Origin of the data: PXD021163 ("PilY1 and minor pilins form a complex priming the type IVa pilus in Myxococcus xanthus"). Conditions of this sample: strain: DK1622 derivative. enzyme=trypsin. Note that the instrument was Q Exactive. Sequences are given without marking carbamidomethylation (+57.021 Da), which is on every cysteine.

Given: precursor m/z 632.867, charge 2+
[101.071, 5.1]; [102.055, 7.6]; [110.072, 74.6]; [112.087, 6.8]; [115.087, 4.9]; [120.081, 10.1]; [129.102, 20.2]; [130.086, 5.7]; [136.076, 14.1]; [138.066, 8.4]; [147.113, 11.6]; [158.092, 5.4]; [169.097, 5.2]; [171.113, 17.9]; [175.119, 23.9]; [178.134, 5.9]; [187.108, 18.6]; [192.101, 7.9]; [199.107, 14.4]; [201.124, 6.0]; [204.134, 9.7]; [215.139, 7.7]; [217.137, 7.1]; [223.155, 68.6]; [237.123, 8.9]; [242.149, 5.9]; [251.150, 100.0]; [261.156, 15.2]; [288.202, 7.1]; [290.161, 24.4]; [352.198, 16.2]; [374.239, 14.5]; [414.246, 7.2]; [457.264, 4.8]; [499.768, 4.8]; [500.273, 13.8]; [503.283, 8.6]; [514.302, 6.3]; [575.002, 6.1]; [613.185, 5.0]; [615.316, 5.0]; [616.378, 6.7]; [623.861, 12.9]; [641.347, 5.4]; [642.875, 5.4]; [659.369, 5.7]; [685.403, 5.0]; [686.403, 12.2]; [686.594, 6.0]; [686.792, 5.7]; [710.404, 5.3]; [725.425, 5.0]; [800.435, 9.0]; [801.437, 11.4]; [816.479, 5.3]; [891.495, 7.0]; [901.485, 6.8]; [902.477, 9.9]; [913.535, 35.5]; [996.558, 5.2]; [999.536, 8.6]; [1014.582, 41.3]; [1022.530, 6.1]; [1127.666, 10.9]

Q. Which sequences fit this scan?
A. HLTPTVLELGGK, near certain

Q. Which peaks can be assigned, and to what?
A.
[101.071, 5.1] unassigned; [102.055, 7.6] immonium E; [110.072, 74.6] immonium H; [112.087, 6.8] unassigned; [115.087, 4.9] unassigned; [120.081, 10.1] unassigned; [129.102, 20.2] y1-H2O; [130.086, 5.7] y1-NH3; [136.076, 14.1] unassigned; [138.066, 8.4] unassigned; [147.113, 11.6] y1; [158.092, 5.4] unassigned; [169.097, 5.2] unassigned; [171.113, 17.9] int(LG); [175.119, 23.9] unassigned; [178.134, 5.9] unassigned; [187.108, 18.6] y2-NH3; [192.101, 7.9] unassigned; [199.107, 14.4] int(TP); [201.124, 6.0] int(TV); [204.134, 9.7] y2; [215.139, 7.7] int(LT); [217.137, 7.1] unassigned; [223.155, 68.6] a2; [237.123, 8.9] unassigned; [242.149, 5.9] unassigned; [251.150, 100.0] b2; [261.156, 15.2] y3; [288.202, 7.1] unassigned; [290.161, 24.4] unassigned; [352.198, 16.2] b3; [374.239, 14.5] y4; [414.246, 7.2] unassigned; [457.264, 4.8] unassigned; [499.768, 4.8] unassigned; [500.273, 13.8] unassigned; [503.283, 8.6] y5; [514.302, 6.3] unassigned; [575.002, 6.1] unassigned; [613.185, 5.0] unassigned; [615.316, 5.0] unassigned; [616.378, 6.7] unassigned; [623.861, 12.9] p-H2O++; [641.347, 5.4] unassigned; [642.875, 5.4] unassigned; [659.369, 5.7] unassigned; [685.403, 5.0] unassigned; [686.403, 12.2] unassigned; [686.594, 6.0] unassigned; [686.792, 5.7] unassigned; [710.404, 5.3] unassigned; [725.425, 5.0] unassigned; [800.435, 9.0] unassigned; [801.437, 11.4] unassigned; [816.479, 5.3] y8; [891.495, 7.0] b8; [901.485, 6.8] unassigned; [902.477, 9.9] unassigned; [913.535, 35.5] y9; [996.558, 5.2] unassigned; [999.536, 8.6] unassigned; [1014.582, 41.3] y10; [1022.530, 6.1] unassigned; [1127.666, 10.9] y11

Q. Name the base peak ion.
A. The identity of the m/z 251.150 peak is b2: the first 2 residues (HL), charge 1+.